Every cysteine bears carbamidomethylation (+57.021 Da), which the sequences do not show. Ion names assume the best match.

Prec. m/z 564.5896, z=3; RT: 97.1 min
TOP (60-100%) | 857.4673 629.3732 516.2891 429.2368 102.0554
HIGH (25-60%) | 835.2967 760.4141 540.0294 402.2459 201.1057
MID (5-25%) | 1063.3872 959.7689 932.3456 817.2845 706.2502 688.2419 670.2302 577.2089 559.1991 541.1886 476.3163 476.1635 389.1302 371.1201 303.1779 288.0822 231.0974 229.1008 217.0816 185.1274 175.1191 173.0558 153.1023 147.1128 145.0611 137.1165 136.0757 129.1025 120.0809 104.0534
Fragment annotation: 175.1191 is y1 +R, 303.1779 is y2 +Q, 402.2459 is y3 +V, 516.2891 is y4 +N, 629.3732 is y5 +L, 760.4141 is y6 +M, 857.4673 is y7 +P, 429.2368 is y7++, 173.0558 is b2 +N(deam)G, 288.0822 is b3 +D, 389.1302 is b4 +T, 476.1635 is b5 +S, 577.2089 is b6 +T, 706.2502 is b7 +E, 835.2967 is b8 +E, 932.3456 is b9 +P, 1063.3872 is b10 +M, 371.1201 is b4-H2O, 559.1991 is b6-H2O, 688.2419 is b7-H2O, 817.2845 is b8-H2O, 145.0611 is a2, 201.1057 is int PM-CO, 217.0816 is int DT, 229.1008 is int PM, 231.0974 is int TE, 102.0554 is immonium E, 104.0534 is immonium M
Leading candidate: N(deam)GDTSTEEPMLNVQR (firm)
PTMs: deamidation on N1
Molecular formula: C67H110N20O29S
Matched intensity: 83%
Bonds covered: 13 of 14
Species: Homo sapiens
Observed mass: 1690.747 Da

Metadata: Sample source (organism): Homo sapiens. Sample conditions: material: cells; strain: 143B.TK- and its rho0 derivative (mixed); method: SILAC labelling, Q Exactive; silac mix: rho0 cells versus parental 143B.TK- cells. Digest: trypsin. The technique used to fragment the peptides was HCD.